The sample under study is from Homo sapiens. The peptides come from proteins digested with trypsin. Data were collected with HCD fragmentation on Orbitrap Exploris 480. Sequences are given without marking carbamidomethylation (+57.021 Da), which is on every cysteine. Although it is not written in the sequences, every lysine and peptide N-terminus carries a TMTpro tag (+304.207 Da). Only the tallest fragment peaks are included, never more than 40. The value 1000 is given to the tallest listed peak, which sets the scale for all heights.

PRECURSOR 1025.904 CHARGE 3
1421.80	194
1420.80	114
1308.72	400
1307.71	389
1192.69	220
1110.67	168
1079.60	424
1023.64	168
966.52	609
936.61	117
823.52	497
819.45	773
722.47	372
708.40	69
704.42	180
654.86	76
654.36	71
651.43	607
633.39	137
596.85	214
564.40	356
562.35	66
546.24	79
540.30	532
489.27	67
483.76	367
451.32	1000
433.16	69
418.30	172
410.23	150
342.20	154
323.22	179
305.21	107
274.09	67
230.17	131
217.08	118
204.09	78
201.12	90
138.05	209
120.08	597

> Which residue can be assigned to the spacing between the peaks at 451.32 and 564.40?
The gap equals 113.08 and corresponds to leucine or isoleucine (L/I), which has a residue mass of 113.08.

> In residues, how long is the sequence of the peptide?
The peptide has 24 residues.

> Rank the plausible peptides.
LGSAADFLLDISETDLSSLTASIK
Estimated probability: 99%
Runners-up: none in contention

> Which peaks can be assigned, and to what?
451.32 = y1, 819.45 = b6, 966.52 = b7, 651.43 = y3, 120.08 = immonium F, 823.52 = y5, 1079.60 = b8, 1308.72 = b10 isotope, 1307.71 = b10, 722.47 = y4, 564.40 = y2, 1192.69 = b9, 1421.80 = b11 isotope, 704.42 = b5, 418.30 = b1, 1110.67 = y8, 1023.64 = y7, 342.20 = int. LLD, 633.39 = b4, 217.08 = int. SE, 936.61 = y6, 1420.80 = b11, 305.21 = tag ion, 201.12 = int. IS, 433.16 = int. SETD, 489.27 = int. DFLL, 562.35 = b3

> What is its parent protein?
Filamin-B (FLNB, O75369), residues 1920 to 1943.